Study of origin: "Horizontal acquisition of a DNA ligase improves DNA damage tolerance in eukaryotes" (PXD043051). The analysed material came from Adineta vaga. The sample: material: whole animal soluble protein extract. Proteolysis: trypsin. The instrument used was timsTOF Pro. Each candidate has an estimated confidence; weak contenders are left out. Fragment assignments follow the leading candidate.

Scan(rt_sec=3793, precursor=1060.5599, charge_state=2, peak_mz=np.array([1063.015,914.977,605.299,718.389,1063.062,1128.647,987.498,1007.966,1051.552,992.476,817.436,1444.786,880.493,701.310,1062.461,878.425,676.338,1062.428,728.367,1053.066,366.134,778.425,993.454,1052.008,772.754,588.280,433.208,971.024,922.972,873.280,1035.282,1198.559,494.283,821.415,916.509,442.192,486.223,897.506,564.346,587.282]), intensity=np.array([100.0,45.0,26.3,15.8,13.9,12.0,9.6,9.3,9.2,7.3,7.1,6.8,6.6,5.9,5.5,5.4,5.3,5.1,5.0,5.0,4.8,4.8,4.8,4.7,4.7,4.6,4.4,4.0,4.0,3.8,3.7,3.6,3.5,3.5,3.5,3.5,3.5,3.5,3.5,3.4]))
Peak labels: 718.389: y7, 1128.647: y11, 1444.786: y14, 914.977: y18^2, 605.299: b5, 676.338: b6, 878.425: b8, 992.476: b9, 987.498: b19^2, 588.280: y6-NH3, 587.282: b5-H2O, 1051.552: prec-H2O^2, 486.223: internal PTDAT
Putative IDs:
1. YKPTDATTNPSLILAAANMK: 0.90
Calculated mass: 2119.0983 Da | Mass error: +3.3 ppm | Intensity explained: 40% | Backbone bonds with an ion: 7 of 19 | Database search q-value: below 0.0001